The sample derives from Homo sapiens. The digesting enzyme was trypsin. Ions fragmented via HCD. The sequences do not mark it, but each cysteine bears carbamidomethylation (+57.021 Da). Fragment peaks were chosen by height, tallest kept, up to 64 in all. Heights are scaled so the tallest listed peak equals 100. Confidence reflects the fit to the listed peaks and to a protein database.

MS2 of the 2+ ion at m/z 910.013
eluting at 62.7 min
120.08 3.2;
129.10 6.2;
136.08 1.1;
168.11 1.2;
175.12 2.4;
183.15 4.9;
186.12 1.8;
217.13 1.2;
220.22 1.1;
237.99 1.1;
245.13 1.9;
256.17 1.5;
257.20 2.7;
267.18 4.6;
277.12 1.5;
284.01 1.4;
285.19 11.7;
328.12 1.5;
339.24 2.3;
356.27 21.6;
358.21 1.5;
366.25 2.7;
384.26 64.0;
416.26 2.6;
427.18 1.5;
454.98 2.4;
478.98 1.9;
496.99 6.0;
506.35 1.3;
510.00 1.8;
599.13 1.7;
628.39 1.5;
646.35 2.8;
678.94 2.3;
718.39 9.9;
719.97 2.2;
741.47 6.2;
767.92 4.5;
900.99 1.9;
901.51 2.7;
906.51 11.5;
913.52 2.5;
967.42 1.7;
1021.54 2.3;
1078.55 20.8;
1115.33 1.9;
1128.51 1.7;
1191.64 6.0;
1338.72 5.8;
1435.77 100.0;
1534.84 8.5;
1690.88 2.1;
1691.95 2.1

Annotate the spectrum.
175.12 y1 +R | 416.26 y3 +LQ | 646.35 y5 +TE | 906.51 y7 +FL | 1021.54 y8 +D | 1078.55 y9 +G | 1191.64 y10 +L | 1338.72 y11 +F | 1435.77 y12 +P | 718.39 y12++ | 1534.84 y13 +V | 767.92 y13++ | 186.12 b2 +KG | 285.19 b3 +V | 384.26 b4 +V | 628.39 b6 +PF | 741.47 b7 +L | 913.52 b9 +GD | 168.11 b2-H2O | 267.18 b3-H2O | 366.25 b4-H2O | 257.20 a3 | 356.27 a4 | 901.51 p-NH3++ | 217.13 int. PF-CO | 245.13 int. PF | 256.17 int. GVV | 358.21 int. PFL | 120.08 F immonium

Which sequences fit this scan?
KGVVPFLGDFLTELQR
How sure: confident, 99%

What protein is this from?
Ral-GDS-related protein (RGL4, Q8IZJ4), residues 387 to 402.

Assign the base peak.
mz=1435.77; ion=y12; description=the last 12 residues (PFLGDFLTELQR), charge 1+

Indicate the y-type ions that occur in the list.
y1, y3, y5, y7, y8, y9, y10, y11, y12 and y13.